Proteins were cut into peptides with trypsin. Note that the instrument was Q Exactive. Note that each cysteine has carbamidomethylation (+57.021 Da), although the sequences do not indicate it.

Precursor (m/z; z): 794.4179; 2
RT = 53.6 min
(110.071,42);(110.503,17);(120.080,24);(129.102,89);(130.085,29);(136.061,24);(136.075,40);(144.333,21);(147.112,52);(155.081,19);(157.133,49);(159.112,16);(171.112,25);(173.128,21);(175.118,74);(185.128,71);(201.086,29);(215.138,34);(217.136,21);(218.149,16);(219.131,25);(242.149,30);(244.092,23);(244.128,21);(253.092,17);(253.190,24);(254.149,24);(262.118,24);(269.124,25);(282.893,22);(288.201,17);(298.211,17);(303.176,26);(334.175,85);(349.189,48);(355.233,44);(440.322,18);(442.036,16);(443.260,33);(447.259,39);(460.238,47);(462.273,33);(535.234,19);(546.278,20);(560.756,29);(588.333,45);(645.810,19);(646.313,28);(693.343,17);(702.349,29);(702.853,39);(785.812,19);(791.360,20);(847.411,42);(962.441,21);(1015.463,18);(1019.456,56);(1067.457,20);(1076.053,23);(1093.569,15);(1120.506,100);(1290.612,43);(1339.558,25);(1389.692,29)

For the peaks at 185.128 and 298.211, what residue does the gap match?
Gap: 113.083 | Match: leucine or isoleucine (L/I) | Residue mass: 113.084

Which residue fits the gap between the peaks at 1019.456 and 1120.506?
The gap equals 101.050 and corresponds to threonine (T), which has a residue mass of 101.048.

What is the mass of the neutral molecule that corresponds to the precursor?
(m/z − 1.00728) × 2 = 1586.821 Da.

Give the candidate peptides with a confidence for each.
#1 ALLGLTGDSGDKPSEK - 99%

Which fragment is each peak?
y1-H2O = 129.10, y1-NH3 = 130.09, y1 = 147.11, a2 = 157.13, b2 = 185.13, b3 = 298.21, b4 = 355.23, y4 = 460.24, y11(2+) = 560.76, y5 = 588.33, y13(2+) = 645.81, y13(2+) isotope = 646.31, y14-H2O(2+) = 693.34, y14(2+) = 702.35, y14(2+) isotope = 702.85, y8 = 847.41, y9 = 962.44, y10 = 1019.46, y11 = 1120.51, y13 = 1290.61

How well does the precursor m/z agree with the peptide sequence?
theoretical_mz=794.4149; error=+3.8 ppm.

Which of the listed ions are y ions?
y1, y4, y5, y8, y9, y10, y11, y13 and y14.

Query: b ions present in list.
b2, b3 and b4.